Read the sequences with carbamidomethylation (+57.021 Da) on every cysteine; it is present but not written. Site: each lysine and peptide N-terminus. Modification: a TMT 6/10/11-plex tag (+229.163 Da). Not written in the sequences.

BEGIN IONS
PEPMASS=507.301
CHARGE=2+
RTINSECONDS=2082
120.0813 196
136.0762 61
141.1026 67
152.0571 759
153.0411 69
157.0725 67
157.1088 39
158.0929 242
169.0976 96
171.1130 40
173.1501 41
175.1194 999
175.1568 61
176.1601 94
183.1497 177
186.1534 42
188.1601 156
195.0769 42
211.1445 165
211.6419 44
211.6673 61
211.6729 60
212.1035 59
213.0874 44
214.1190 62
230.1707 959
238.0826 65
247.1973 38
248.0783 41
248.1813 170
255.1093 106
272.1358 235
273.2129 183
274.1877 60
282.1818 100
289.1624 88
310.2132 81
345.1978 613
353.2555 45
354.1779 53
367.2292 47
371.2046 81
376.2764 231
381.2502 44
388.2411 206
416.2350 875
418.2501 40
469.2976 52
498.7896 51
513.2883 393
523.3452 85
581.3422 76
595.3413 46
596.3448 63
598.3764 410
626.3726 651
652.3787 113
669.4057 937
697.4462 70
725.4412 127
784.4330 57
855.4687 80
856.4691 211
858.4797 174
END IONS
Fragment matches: 175.1194 is y1+; 230.1707 is intact tag; 669.4057 is y6+; 416.2350 is b2+; 626.3726 is b4+; 345.1978 is b1+; 598.3764 is a4+; 513.2883 is b3+; 158.0929 is y1-NH3+; 272.1358 is y2-NH3+; 388.2411 is a2+; 183.1497 is int. PI-CO; 211.1445 is int. PI; 725.4412 is b5+; 652.3787 is y6-NH3+; 282.1818 is int. API; 169.0976 is int. AP; 289.1624 is y2+; 310.2132 is int. PIV; 371.2046 is y3-NH3+; 581.3422 is y5-NH3+; 697.4462 is a5+; 141.1026 is int. AP-CO; 214.1190 is int. VN; 498.7896 is precursor-NH3++; 381.2502 is int. APIV; 157.1088 is y1-H2O+
Proposed peptide: DAPIVNR
P(correct): 0.99
Alternative assignments: none found
Modifications: only the fixed ones; Formula: C41[13C]4H77N12[15N]O13; Calculated mass: 1012.5868 Da; Share of listed intensity explained: 68%; Bonds covered: 6 of 6; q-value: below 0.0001; From protein: Fibronectin (Fn1, P11276); Residues: 1162-1168; Organism: Mus musculus; Observed mass: 1012.587 Da; Order not shown by the fragments: none

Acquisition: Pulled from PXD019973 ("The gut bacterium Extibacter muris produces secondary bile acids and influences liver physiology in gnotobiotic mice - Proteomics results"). This sample is of Mus musculus origin. Sample conditions: material: liver. Protease used: trypsin. Note that the instrument was Q Exactive HF.